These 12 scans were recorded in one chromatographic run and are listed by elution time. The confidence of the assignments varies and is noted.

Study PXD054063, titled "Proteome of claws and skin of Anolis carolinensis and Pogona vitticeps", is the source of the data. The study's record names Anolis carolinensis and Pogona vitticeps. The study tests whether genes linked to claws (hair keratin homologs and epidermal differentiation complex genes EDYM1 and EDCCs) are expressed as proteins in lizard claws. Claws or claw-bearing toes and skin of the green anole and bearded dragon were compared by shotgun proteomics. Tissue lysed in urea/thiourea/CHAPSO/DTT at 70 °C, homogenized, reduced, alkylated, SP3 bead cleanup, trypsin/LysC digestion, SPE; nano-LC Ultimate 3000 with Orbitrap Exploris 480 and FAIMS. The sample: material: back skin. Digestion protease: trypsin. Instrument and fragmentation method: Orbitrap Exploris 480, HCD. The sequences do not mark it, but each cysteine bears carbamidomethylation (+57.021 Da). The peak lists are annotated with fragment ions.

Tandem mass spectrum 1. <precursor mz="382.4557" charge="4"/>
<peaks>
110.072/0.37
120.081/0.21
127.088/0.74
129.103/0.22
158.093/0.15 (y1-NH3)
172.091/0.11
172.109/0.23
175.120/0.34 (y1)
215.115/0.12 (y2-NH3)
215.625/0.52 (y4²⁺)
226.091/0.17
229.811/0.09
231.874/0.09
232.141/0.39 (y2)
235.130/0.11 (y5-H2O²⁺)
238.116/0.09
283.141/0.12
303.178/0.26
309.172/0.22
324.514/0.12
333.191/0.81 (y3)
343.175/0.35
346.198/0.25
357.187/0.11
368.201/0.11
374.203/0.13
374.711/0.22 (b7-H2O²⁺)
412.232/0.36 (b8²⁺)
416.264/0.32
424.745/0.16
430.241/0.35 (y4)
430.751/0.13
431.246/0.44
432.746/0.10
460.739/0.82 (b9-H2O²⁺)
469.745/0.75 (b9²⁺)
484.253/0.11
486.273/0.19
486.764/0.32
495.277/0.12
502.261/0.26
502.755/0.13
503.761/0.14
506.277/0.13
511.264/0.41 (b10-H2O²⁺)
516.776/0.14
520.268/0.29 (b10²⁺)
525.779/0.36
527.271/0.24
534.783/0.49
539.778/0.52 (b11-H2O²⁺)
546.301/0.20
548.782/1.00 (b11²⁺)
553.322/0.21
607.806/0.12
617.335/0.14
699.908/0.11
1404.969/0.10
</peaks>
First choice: EGIRGPRGDTGPTGR selected as M+1
Confidence: almost certain, 99%
Share of listed intensity explained: 45%
Protein: Collagen alpha-2(I) chain (COL1A2, A0ABM5GML4)

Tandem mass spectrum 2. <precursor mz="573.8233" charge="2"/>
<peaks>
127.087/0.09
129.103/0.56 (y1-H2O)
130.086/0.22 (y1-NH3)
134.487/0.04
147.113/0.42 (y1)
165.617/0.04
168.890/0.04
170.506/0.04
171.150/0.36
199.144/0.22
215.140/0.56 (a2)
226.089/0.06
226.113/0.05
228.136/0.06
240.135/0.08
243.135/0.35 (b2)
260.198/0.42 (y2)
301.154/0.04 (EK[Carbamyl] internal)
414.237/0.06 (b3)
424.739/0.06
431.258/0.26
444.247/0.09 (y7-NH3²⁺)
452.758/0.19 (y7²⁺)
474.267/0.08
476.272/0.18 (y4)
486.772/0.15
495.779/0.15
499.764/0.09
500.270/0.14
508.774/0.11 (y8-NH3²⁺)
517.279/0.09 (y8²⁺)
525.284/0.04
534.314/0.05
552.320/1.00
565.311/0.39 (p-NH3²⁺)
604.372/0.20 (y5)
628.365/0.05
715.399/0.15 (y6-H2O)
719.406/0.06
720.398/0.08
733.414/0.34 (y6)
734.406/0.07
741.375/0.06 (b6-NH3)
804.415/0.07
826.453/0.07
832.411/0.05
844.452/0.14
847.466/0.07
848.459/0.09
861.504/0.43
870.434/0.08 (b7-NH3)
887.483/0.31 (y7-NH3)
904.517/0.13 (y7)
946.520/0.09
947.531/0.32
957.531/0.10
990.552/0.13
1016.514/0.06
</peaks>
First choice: LEK[Carbamyl]EKSELK
Confidence: more likely than not, 75%
Next best: [Carbamyl]-LEKEKSELK - less likely, 15%
The site of the modification is ambiguous.

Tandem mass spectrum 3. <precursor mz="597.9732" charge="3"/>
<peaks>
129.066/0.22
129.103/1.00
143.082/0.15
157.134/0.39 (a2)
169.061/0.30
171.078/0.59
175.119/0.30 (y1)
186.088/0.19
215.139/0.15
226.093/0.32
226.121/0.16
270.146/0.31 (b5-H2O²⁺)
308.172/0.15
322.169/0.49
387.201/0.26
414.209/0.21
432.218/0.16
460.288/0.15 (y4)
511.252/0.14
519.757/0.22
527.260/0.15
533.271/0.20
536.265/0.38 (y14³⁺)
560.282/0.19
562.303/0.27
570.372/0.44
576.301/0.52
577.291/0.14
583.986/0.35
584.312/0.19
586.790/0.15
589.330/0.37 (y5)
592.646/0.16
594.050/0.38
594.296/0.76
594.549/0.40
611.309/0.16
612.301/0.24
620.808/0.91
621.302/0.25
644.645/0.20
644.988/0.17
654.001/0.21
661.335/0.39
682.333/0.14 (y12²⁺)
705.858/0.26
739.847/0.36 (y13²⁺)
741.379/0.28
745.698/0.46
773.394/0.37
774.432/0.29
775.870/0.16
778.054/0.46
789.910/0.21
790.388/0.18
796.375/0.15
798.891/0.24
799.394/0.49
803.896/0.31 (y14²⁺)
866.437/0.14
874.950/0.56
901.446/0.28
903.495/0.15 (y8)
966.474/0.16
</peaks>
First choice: ALKDEEAMEGKEATLR selected as M+1
Confidence: highly likely, 90%
Share of listed intensity explained: 15%
Protein: Obscurin isoform X1 (OBSCN, A0ABM5GMK9)

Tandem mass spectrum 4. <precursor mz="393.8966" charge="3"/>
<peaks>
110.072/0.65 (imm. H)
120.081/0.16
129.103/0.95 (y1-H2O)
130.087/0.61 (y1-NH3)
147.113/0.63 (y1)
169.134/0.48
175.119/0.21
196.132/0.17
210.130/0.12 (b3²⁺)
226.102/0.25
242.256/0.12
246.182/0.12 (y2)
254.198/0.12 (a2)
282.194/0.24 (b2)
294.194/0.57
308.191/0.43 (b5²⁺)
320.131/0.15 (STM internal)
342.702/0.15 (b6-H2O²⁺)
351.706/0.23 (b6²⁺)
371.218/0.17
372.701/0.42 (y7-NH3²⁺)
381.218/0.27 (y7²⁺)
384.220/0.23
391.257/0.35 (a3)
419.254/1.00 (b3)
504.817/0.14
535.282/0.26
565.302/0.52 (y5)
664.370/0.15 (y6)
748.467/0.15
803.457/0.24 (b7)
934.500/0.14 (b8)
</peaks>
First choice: [Delta:H(2)C(2)]-RVHPVSTMVK
Confidence: highly likely, 85%
Next best: none of these - less likely, 15%
Share of listed intensity explained: 72%

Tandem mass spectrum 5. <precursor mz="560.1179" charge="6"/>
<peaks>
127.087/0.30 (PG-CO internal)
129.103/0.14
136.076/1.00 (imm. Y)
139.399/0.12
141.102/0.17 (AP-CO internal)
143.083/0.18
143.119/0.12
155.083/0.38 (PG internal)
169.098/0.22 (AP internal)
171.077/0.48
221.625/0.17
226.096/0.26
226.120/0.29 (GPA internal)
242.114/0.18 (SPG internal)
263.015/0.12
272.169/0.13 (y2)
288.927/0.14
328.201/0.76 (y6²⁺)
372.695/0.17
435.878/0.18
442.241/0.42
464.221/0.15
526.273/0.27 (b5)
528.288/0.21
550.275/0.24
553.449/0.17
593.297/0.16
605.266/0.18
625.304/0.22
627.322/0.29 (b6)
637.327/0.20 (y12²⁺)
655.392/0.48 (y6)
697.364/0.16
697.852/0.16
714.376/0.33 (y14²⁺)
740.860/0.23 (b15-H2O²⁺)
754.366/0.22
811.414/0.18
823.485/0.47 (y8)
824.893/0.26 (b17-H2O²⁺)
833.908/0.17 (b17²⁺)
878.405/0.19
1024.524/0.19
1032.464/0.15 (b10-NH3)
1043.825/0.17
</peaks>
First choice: RSPGQTYTSAPASHGPAPYPGYSEAPAPASKPR selected as M+2
Confidence: highly likely, 90%
Share of listed intensity explained: 55%
Protein: LIM domain-binding protein 3 isoform X1 (LDB3, A0A6J0ULN4)

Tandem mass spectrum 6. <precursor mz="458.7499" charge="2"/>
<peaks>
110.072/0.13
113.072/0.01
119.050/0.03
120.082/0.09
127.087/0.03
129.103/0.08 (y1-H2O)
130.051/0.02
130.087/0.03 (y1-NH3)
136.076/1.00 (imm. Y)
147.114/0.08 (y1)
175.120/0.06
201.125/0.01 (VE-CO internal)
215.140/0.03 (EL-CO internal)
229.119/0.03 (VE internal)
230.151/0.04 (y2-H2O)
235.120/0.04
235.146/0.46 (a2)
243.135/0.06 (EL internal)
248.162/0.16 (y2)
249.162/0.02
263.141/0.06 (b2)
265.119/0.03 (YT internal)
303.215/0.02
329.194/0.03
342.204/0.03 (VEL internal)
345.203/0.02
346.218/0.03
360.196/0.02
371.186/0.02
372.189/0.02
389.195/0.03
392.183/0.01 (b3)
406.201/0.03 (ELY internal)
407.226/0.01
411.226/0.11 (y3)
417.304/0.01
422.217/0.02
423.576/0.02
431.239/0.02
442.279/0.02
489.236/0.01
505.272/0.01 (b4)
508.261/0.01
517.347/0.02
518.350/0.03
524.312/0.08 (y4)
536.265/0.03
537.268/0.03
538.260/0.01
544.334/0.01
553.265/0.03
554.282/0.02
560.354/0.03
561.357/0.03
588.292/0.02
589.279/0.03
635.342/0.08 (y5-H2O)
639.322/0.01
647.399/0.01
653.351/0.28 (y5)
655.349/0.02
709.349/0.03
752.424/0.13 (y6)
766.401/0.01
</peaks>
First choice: YVELYTK selected as M+1
Confidence: almost certain, 99%
Share of listed intensity explained: 72%
Protein: Aldo-keto reductase family 1 member B1 isoform X1 (AKR1B1, A0A6J0V4A6)

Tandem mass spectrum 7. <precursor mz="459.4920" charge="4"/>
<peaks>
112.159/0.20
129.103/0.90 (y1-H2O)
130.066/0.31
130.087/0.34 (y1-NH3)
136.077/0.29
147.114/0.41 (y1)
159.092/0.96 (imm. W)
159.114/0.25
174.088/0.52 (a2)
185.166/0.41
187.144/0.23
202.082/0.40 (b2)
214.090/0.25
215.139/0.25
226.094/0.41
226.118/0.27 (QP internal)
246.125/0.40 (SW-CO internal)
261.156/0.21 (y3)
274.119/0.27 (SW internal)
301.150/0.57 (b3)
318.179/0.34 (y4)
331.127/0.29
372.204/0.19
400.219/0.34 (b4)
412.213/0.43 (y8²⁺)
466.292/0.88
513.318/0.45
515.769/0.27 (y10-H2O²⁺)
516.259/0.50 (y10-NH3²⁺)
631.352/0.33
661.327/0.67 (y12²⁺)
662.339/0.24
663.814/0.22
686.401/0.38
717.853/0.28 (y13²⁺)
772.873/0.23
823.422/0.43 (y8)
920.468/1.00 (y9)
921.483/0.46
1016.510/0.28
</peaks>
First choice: NSVVLSWQPPRHDGGGK selected as M+1
Confidence: almost certain, 99%
Share of listed intensity explained: 59%
Protein: Titin (TTN, A0ABM5EUM0)

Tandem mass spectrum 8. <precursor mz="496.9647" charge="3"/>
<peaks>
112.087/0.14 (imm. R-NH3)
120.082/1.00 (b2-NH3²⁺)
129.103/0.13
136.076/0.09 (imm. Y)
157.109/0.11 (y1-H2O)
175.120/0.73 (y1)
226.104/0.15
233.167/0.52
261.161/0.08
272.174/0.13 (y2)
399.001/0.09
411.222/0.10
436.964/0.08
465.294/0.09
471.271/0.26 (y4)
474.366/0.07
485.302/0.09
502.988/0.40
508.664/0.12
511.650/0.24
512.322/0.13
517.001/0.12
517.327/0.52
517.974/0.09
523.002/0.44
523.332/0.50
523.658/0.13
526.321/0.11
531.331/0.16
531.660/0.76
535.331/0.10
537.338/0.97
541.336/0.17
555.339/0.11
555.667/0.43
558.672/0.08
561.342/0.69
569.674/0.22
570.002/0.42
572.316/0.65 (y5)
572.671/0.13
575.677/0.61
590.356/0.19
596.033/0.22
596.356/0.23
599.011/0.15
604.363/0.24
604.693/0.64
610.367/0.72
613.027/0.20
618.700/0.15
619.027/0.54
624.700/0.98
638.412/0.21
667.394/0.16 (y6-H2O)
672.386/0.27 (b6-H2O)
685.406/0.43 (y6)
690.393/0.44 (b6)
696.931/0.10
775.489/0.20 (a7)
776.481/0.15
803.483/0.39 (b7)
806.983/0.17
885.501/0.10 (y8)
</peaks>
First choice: RVLYASILTAQPR selected as M+1
Confidence: almost certain, 99%
Share of listed intensity explained: 27%
Protein: Elongation factor 2-like (LOC110085931, A0A6J0UNB6)

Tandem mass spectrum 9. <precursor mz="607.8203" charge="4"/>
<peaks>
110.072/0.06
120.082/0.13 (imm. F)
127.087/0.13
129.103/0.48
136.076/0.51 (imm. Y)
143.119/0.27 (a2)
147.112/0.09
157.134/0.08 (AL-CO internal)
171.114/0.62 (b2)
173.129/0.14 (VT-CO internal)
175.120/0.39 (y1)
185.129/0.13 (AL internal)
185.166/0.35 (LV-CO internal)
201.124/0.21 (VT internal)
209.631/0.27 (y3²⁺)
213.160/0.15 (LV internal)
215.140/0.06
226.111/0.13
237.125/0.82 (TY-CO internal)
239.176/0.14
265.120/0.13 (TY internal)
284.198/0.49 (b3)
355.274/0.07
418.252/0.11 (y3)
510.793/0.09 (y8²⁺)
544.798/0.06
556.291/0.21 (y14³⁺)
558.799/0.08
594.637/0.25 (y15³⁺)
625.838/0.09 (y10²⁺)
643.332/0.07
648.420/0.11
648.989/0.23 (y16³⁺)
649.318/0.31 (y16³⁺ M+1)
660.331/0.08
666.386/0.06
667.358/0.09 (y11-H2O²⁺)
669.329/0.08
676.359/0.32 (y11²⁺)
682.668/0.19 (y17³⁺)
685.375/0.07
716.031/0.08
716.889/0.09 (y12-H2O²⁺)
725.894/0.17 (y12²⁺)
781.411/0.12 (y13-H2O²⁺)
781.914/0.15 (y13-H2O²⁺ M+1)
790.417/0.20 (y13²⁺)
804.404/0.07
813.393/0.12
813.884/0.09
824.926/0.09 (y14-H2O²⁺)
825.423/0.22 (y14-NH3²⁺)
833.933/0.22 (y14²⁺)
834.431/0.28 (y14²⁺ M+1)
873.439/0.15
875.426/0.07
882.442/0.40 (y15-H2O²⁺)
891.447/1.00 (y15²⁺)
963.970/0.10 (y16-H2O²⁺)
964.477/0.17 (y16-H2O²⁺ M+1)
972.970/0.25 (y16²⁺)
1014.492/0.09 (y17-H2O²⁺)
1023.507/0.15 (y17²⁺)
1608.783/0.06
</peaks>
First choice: VALVTYN[Deamidated]SEVTTEIRFADSRR
Confidence: almost certain, 98%
Share of listed intensity explained: 81%

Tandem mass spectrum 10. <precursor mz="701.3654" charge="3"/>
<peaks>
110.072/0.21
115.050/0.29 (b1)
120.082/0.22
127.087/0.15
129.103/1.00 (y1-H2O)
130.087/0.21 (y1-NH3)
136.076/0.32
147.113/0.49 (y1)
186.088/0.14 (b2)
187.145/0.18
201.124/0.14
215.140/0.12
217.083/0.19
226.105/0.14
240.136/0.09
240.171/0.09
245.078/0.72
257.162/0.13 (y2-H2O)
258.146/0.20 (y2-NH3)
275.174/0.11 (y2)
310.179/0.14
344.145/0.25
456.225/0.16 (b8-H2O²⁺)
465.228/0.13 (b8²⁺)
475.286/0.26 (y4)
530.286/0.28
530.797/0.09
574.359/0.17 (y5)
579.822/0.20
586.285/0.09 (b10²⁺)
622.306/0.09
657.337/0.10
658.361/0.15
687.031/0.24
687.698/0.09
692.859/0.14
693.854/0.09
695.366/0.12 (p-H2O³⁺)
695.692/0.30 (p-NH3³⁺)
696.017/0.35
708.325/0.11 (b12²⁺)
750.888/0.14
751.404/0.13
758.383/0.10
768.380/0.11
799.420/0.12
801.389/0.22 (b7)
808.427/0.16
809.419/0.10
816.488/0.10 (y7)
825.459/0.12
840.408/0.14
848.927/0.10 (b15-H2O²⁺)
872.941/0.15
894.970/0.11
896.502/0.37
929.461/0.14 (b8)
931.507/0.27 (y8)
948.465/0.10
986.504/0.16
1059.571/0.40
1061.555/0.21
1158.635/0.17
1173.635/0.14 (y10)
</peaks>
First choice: [Carbamyl]-AAEDRSKQLEDELVSLQK
Confidence: highly likely, 85%
Next best: none of these - less likely, 15%
Share of listed intensity explained: 39%
Protein: Tropomyosin alpha-1 chain isoform X1 (TPM1, A0A6J0SVJ1)

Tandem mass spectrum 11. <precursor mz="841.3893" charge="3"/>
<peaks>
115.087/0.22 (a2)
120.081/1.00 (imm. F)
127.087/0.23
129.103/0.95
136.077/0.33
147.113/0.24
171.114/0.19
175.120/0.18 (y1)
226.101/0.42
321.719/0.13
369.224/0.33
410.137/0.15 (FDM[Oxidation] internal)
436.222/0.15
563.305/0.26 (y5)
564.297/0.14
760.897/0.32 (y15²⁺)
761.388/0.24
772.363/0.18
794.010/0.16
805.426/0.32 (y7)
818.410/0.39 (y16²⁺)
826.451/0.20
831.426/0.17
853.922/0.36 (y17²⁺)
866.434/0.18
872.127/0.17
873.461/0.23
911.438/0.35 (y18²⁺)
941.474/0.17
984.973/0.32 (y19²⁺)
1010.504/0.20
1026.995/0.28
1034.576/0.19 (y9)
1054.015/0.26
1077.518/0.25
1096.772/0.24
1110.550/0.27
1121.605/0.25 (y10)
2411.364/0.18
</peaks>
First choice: AAFDM[Oxidation]FDADGGGDISTKELGTVMR selected as M+2
Confidence: highly likely, 90%
Share of listed intensity explained: 40%
Protein: Calglandulin (TNNC2, A0A6J0URS6)

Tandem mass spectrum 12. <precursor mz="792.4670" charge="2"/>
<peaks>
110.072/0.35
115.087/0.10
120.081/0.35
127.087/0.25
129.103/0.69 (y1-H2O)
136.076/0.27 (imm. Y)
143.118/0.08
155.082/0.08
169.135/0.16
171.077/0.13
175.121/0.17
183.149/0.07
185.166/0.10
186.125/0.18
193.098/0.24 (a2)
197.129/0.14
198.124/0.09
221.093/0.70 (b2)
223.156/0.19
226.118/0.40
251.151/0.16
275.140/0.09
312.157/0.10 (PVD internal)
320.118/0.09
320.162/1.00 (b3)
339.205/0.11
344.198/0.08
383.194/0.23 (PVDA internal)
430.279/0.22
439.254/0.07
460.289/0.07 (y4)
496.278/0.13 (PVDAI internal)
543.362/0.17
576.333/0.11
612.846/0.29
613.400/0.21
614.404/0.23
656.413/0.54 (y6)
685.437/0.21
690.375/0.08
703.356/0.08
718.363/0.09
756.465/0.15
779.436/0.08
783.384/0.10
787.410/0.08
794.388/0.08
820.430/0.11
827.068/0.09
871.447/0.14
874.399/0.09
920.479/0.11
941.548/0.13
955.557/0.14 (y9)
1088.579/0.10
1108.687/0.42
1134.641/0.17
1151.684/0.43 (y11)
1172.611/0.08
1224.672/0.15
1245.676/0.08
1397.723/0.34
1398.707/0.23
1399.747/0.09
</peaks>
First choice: GYVLPVDAIPVK[Carbamyl]AAK
Confidence: less likely, 35%
Next best: none of these - more likely than not, 65%